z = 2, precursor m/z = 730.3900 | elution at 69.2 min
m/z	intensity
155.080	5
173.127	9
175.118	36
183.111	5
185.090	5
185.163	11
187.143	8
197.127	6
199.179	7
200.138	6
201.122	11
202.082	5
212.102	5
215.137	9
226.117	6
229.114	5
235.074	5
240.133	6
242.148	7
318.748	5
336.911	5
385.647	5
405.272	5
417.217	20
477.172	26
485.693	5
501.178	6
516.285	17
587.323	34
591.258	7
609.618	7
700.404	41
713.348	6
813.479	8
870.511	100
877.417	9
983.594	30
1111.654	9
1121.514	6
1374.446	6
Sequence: M(+15.99)SNQLGLLAVNQR, 99%
Modifications: oxidation on M1 | Elemental formula: C60H106N20O20S | Theoretical neutral mass: 1458.7613 Da | Precursor error: +2.8 ppm | Intensity explained: 66% | Bonds covered: 10 of 12 | Source protein: Myeloperoxidase (MPO, P05164) | Residues: 356-368 | Organism: Homo sapiens | Neutral mass: 1458.765 Da
Annotated peaks: y8+ = 870.511; y6+ = 700.404; y1+ = 175.118; y5+ = 587.323; y9+ = 983.594; b4+ = 477.172; y3+ = 417.217; y4+ = 516.285; y10+ = 1111.654; y7+ = 813.479; internal QL = 242.148; b2+ = 235.074; internal SN = 202.082

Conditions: The sample derives from Homo sapiens. Sample conditions: material: monocyte culture supernatant (secretome); method: SDS-PAGE in-gel digest, nanoLC-MS/MS Q Exactive HCD, label-free. Precursors were fragmented using HCD.